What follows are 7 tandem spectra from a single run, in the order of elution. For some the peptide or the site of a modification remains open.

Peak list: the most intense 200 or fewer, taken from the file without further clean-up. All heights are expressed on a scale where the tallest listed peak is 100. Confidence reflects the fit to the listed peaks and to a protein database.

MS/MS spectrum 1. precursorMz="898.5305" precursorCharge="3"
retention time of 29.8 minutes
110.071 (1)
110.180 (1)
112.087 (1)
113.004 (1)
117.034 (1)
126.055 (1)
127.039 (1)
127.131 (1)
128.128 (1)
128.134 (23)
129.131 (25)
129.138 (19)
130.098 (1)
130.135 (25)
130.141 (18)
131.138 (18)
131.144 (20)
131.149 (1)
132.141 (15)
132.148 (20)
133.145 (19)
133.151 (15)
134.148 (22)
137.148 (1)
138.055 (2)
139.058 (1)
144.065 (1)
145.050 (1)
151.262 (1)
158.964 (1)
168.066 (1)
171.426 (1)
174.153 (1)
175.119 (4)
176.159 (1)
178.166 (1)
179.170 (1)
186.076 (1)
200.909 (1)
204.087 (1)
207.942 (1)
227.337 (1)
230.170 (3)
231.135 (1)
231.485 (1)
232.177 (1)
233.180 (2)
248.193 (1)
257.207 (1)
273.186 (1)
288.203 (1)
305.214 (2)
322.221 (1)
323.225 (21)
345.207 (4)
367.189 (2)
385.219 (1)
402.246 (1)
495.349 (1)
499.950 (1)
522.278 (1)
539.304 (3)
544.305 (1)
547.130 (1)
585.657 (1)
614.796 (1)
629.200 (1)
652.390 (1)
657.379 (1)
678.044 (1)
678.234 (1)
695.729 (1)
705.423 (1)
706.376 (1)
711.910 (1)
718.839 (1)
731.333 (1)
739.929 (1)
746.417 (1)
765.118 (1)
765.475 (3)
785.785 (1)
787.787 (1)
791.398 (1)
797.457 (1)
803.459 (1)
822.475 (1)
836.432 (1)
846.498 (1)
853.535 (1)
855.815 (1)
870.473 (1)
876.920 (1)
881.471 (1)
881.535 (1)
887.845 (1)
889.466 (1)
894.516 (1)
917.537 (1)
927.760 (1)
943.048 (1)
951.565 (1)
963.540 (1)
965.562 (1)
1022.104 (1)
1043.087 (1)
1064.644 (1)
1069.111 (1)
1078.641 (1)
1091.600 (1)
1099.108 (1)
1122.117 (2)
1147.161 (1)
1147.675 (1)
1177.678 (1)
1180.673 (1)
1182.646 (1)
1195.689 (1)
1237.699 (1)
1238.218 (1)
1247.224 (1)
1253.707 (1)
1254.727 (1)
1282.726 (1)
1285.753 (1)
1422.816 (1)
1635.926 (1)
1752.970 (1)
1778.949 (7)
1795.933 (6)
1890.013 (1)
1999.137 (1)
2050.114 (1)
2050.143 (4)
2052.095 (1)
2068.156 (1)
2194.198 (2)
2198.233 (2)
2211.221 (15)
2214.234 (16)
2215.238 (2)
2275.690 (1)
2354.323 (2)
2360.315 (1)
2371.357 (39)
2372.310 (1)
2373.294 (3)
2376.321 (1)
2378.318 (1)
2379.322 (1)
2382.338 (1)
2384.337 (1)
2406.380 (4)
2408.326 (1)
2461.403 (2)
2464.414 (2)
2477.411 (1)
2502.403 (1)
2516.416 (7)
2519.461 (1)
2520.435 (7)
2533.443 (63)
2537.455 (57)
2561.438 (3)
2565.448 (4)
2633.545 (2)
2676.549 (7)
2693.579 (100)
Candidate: none found

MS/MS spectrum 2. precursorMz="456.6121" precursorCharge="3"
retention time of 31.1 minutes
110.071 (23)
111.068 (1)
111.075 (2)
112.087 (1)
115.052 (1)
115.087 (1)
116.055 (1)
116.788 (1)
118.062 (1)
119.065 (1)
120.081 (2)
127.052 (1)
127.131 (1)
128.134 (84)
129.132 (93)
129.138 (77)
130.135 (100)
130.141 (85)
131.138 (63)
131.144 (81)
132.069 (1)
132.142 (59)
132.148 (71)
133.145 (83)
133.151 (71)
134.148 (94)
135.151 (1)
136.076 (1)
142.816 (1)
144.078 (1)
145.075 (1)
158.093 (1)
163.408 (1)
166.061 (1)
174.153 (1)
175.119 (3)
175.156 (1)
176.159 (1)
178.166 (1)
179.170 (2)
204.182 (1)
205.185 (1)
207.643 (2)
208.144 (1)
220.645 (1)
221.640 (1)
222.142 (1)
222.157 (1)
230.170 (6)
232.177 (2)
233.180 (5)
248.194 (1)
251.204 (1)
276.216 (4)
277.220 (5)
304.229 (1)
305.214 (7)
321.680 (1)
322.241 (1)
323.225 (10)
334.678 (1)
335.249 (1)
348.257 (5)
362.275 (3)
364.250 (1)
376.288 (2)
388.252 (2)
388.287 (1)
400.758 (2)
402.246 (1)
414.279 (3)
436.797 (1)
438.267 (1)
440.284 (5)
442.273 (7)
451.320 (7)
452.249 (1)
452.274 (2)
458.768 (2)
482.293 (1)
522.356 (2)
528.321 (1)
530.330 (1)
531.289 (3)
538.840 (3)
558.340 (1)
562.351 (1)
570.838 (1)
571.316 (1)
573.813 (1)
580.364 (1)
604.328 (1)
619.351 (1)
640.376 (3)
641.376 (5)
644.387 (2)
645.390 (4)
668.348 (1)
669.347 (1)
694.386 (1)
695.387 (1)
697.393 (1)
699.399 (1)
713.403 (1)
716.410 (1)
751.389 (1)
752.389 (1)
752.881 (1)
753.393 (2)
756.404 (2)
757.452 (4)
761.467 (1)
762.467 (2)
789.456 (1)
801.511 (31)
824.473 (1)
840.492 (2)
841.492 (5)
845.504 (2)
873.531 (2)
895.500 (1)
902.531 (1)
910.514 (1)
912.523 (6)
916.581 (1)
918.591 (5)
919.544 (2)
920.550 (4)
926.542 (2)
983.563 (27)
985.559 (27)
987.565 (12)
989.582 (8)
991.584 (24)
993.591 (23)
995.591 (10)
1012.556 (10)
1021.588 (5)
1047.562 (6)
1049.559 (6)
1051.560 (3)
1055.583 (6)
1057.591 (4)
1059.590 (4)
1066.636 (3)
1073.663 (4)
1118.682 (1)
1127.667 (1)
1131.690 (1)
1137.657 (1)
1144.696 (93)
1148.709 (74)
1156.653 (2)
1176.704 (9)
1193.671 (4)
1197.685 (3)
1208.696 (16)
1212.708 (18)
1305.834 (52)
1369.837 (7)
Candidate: no reliable match

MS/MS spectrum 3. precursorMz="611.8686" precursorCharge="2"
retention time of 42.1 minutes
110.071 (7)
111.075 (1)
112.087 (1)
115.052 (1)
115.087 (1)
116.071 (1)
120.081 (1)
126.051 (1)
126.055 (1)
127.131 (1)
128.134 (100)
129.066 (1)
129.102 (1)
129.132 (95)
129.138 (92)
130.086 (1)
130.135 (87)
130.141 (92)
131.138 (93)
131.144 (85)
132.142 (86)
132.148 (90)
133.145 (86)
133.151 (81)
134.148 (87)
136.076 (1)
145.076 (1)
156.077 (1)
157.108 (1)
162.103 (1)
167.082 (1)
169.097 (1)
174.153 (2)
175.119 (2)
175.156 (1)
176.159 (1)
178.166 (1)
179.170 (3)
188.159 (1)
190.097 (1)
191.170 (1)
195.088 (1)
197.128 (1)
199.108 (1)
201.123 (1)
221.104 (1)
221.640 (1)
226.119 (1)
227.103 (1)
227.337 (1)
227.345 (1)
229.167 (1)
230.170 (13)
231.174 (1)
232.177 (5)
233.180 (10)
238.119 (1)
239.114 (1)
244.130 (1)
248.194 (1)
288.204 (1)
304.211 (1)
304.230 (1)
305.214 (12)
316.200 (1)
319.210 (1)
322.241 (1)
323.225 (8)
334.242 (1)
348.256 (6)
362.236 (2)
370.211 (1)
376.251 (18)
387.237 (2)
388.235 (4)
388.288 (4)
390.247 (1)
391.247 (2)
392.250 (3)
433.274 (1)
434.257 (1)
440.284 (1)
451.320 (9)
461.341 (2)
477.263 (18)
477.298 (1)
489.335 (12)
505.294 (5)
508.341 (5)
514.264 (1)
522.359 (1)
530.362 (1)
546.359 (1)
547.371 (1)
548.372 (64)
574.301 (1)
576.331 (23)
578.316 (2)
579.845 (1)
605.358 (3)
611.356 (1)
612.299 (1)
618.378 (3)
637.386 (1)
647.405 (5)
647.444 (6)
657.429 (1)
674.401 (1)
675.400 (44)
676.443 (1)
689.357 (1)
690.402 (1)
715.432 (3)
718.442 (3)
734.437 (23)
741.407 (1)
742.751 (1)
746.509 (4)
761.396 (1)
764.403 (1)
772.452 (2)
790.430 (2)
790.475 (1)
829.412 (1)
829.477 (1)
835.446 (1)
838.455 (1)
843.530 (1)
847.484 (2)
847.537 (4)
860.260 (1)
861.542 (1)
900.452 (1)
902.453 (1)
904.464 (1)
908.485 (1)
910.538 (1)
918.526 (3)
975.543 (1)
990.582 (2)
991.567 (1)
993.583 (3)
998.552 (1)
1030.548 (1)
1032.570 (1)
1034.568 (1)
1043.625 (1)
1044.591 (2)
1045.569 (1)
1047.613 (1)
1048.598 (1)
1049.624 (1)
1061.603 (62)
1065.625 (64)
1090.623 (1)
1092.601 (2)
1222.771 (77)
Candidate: [TMTpro]-SRGLSRSR - speculative
Fragment ions: 112.087 = imm. R-NH3, 127.131 = reporter, 128.134 = reporter, 129.132 = reporter, 129.138 = reporter, 130.135 = reporter, 130.141 = reporter, 131.138 = reporter, 131.144 = reporter, 132.142 = reporter, 132.148 = reporter, 133.145 = reporter, 133.151 = reporter, 134.148 = reporter, 157.108 = y1-H2O, 175.119 = y1, 305.214 = cleaved tag, 392.250 = b1, 505.294 = y4, 605.358 = b3, 618.378 = y5, 675.400 = y6, 718.442 = b4, 1048.598 = b7

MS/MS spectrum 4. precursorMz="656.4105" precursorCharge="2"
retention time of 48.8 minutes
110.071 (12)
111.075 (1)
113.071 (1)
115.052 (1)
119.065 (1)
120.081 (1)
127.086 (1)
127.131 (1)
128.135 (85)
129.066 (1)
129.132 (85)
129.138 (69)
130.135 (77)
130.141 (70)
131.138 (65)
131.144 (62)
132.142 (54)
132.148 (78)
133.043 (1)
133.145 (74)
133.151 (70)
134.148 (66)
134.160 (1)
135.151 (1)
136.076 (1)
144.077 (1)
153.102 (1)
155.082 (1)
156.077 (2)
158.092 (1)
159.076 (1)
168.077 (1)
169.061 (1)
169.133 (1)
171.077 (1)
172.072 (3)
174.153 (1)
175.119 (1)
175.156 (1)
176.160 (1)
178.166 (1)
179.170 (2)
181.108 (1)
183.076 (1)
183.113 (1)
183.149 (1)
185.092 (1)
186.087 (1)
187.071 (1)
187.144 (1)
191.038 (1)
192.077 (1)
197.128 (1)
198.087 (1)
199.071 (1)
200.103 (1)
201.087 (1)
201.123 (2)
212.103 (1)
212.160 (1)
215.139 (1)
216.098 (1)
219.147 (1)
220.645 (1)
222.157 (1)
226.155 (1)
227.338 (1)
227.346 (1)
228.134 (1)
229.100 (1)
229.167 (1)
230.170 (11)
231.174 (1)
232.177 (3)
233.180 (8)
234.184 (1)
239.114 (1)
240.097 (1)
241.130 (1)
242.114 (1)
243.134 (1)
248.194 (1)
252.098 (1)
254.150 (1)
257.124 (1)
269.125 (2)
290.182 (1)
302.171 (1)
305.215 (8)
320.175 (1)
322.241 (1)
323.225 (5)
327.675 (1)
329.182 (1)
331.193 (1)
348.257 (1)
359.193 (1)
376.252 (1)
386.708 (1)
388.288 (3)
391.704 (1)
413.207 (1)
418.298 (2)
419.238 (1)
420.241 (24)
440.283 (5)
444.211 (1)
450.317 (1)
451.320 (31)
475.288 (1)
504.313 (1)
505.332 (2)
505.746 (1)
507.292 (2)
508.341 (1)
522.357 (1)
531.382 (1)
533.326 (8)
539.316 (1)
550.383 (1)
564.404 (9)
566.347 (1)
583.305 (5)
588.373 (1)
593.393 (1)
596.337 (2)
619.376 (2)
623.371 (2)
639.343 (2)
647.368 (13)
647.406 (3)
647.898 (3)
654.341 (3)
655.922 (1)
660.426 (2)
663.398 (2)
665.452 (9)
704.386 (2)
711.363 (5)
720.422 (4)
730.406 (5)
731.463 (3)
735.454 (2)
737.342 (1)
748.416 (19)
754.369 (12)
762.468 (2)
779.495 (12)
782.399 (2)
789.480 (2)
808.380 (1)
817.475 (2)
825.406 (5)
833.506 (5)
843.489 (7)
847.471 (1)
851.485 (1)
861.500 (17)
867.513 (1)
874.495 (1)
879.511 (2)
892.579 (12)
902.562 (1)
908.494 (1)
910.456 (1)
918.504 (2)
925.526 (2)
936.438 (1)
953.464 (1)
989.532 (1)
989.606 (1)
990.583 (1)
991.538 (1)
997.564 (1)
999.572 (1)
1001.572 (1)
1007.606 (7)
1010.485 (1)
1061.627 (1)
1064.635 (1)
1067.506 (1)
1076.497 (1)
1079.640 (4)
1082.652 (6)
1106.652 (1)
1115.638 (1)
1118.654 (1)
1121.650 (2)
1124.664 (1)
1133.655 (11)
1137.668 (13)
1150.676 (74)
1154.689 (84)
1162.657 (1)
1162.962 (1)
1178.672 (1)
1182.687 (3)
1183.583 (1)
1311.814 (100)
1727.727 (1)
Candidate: unknown

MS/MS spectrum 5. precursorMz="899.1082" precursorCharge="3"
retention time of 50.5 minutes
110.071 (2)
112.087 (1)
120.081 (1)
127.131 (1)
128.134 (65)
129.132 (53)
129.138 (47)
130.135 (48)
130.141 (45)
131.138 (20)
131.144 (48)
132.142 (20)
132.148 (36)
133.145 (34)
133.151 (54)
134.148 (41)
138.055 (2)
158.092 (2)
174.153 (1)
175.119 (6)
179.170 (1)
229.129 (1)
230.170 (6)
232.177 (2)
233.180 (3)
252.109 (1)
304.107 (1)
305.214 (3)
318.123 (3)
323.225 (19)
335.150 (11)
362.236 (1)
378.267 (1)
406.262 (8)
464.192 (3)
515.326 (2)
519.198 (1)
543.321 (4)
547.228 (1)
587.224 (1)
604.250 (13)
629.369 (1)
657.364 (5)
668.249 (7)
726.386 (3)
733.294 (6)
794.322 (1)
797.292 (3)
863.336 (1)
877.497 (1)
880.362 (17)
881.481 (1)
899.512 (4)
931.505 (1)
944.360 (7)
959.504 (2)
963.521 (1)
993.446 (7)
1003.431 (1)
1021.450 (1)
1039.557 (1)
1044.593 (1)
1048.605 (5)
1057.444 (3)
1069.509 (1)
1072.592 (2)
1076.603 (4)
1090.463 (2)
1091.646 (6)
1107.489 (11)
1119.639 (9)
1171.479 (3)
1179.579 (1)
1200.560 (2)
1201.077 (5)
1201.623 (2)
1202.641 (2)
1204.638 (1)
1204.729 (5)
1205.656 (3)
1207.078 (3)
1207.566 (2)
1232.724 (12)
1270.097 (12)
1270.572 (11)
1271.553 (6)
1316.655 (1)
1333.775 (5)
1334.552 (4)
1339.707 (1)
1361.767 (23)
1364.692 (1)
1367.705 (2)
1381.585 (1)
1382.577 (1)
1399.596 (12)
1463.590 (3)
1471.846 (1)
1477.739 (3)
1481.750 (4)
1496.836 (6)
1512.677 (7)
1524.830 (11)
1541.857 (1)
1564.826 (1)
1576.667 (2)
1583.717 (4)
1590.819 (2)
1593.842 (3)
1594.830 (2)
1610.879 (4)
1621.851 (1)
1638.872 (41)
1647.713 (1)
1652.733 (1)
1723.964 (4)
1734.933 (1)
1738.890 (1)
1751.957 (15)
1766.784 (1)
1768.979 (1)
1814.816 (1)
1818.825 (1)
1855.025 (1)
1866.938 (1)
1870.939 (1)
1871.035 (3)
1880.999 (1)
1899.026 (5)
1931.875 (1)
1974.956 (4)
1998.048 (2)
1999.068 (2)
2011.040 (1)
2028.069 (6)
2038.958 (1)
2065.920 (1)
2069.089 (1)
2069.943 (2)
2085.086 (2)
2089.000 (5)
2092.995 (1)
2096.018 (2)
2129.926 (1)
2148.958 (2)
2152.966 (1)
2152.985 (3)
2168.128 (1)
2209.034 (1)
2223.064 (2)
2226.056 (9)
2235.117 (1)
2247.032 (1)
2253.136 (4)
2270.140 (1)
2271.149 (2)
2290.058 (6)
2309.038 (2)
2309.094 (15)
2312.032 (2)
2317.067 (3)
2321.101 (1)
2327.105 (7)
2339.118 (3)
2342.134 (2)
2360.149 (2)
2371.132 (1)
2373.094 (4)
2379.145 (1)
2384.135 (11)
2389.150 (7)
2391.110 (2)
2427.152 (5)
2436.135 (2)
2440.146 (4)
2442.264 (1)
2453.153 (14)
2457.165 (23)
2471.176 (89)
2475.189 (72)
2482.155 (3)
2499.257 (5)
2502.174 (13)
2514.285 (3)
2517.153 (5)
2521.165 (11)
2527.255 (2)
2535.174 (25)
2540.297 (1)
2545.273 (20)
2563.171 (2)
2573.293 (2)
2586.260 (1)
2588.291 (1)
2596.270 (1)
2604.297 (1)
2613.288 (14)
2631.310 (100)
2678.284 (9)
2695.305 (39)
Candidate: none found

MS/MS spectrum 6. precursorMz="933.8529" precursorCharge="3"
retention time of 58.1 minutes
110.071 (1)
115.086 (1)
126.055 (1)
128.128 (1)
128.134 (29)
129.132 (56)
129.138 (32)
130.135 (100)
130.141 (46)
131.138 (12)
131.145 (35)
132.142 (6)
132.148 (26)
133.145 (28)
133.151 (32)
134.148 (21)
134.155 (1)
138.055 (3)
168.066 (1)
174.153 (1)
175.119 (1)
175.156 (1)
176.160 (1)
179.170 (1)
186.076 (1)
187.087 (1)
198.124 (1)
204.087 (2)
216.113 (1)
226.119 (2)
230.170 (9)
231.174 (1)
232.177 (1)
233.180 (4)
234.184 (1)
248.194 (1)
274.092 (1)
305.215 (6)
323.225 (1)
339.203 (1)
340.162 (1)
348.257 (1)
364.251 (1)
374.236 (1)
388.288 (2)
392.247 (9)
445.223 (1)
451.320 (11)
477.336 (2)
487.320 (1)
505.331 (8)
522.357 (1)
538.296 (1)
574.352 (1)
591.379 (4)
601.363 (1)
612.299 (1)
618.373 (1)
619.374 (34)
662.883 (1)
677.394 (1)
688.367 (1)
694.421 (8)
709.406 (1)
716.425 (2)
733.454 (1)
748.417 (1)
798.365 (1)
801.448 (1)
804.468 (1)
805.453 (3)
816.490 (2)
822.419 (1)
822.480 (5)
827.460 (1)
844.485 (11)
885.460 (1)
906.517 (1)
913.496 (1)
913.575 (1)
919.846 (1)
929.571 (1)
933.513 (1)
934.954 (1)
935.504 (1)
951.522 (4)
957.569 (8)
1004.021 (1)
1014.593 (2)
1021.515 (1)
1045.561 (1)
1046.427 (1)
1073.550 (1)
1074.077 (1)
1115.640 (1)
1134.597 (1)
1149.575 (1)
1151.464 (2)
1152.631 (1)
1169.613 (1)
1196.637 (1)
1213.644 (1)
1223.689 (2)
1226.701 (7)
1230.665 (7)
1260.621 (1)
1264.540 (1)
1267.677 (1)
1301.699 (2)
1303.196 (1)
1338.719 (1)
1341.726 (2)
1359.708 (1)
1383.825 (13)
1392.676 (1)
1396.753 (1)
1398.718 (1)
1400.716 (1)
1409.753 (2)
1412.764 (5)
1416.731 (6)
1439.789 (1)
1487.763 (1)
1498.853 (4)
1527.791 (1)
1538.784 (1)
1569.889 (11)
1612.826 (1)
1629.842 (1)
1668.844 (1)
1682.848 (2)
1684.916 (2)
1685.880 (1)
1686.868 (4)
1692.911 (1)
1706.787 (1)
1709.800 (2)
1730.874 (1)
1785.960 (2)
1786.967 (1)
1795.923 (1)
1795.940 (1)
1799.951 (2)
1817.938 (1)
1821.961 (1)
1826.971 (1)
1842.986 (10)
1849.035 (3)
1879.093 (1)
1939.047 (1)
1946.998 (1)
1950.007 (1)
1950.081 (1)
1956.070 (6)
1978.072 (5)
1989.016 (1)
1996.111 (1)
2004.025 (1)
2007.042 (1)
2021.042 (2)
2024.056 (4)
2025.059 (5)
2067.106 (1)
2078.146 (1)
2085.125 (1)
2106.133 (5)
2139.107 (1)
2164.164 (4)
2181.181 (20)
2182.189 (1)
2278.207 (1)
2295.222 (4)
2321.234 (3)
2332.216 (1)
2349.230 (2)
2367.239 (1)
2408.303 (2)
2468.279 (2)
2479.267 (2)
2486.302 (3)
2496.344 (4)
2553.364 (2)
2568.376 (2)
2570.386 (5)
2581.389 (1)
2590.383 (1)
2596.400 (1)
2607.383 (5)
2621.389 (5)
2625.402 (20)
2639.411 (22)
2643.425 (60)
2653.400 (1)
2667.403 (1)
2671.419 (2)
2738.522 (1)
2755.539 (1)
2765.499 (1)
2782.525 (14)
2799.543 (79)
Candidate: unassigned

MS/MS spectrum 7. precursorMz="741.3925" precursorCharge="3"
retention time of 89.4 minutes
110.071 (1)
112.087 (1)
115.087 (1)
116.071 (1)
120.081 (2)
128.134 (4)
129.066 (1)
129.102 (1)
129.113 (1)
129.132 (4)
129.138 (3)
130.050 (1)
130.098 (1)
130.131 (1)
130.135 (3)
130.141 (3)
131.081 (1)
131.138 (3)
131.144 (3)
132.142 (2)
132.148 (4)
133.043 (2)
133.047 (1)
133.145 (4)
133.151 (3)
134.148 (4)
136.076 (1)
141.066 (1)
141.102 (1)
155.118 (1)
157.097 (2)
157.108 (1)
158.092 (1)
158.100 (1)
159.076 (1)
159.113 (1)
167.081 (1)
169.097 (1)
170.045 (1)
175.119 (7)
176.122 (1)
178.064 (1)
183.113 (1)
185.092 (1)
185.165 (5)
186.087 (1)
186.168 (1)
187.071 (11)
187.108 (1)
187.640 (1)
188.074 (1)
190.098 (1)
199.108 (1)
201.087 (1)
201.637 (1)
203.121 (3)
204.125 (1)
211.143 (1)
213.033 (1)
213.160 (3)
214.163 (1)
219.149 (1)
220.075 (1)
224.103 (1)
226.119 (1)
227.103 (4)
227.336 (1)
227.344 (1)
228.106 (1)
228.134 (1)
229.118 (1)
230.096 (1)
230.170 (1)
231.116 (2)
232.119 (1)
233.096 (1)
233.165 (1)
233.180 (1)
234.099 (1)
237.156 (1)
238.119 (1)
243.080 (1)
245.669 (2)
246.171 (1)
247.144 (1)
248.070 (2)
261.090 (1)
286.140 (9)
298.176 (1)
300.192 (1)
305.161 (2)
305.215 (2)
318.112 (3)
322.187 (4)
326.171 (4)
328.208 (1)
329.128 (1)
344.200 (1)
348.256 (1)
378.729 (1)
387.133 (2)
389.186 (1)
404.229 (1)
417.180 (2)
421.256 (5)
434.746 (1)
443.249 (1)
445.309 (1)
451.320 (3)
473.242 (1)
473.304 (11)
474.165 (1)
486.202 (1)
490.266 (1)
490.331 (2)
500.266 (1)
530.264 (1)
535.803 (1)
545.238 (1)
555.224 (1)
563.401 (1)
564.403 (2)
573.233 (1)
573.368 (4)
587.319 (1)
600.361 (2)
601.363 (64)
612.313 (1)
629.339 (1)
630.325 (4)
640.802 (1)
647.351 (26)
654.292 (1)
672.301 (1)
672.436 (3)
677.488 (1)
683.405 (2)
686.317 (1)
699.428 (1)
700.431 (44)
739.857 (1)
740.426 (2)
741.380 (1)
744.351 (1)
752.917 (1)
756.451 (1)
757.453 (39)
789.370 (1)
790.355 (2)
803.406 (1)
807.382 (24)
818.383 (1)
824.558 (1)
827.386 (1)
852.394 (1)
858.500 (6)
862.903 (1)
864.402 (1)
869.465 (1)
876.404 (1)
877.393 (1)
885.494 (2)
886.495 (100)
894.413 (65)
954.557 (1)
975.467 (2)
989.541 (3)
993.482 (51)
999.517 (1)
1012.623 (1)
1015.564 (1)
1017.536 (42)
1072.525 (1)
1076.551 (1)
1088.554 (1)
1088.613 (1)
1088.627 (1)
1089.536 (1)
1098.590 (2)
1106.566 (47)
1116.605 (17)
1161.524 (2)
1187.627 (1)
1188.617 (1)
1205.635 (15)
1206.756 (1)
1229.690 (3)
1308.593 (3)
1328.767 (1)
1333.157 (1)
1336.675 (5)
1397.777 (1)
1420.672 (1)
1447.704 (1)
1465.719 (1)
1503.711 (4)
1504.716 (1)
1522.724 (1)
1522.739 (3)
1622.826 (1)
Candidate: not identified
Seems to contain ions of: [TMTpro]-GFHGNNDDFLTMAEC[Carbamidomethyl]QFIIK[TMTpro]/4 at m/z 742.13, with 451.320 = y1, 564.403 = y2, 677.488 = y3, 824.558 = y4, 1161.524 = b8, 1308.593 = b9, 1522.724 = b11

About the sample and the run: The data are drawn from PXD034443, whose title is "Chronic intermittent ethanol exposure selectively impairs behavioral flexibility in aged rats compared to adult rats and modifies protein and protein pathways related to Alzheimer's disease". Source species: Rattus norvegicus. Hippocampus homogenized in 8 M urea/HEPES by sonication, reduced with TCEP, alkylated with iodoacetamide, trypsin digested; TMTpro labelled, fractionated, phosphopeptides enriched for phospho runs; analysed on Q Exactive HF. Recorded for this sample: material: hippocampus; time: aged (70 weeks old at start); tmt mix: ethanol gavage and water gavage rats; fraction: 4. Digestion of the proteins employed trypsin. The peptides were measured on Q Exactive HF.